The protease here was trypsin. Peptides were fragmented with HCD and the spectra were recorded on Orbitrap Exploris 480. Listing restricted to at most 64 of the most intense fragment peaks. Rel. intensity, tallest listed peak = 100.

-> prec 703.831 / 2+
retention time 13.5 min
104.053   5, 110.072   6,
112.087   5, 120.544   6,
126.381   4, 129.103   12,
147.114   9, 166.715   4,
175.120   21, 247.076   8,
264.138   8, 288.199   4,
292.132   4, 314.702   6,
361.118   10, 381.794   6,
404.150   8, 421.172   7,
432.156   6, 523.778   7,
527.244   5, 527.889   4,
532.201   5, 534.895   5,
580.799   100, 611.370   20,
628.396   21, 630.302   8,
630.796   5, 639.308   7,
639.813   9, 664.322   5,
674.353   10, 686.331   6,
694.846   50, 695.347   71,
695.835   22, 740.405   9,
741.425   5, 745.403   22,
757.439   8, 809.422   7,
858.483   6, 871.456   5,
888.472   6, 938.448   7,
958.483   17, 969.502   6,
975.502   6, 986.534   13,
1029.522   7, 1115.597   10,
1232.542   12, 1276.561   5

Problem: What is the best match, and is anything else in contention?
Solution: MDNASMEPTVRR
Certainty: confident, 99%

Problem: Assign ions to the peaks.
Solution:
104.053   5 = M immonium, 110.072   6 = n/a,
112.087   5 = R-NH3 immonium, 120.544   6 = n/a,
126.381   4 = n/a, 129.103   12 = n/a,
147.114   9 = n/a, 166.715   4 = n/a,
175.120   21 = y1, 247.076   8 = b2,
264.138   8 = n/a, 288.199   4 = n/a,
292.132   4 = n/a, 314.702   6 = n/a,
361.118   10 = b3, 381.794   6 = n/a,
404.150   8 = n/a, 421.172   7 = n/a,
432.156   6 = b4, 523.778   7 = y9^2,
527.244   5 = n/a, 527.889   4 = n/a,
532.201   5 = n/a, 534.895   5 = n/a,
580.799   100 = y10^2, 611.370   20 = y5-NH3,
628.396   21 = y5, 630.302   8 = n/a,
630.796   5 = n/a, 639.308   7 = n/a,
639.813   9 = n/a, 664.322   5 = n/a,
674.353   10 = n/a, 686.331   6 = n/a,
694.846   50 = n/a, 695.347   71 = n/a,
695.835   22 = n/a, 740.405   9 = y6-NH3,
741.425   5 = n/a, 745.403   22 = n/a,
757.439   8 = y6, 809.422   7 = n/a,
858.483   6 = n/a, 871.456   5 = y7-NH3,
888.472   6 = y7, 938.448   7 = n/a,
958.483   17 = y8-NH3, 969.502   6 = n/a,
975.502   6 = y8, 986.534   13 = n/a,
1029.522   7 = y9-NH3, 1115.597   10 = n/a,
1232.542   12 = b11, 1276.561   5 = n/a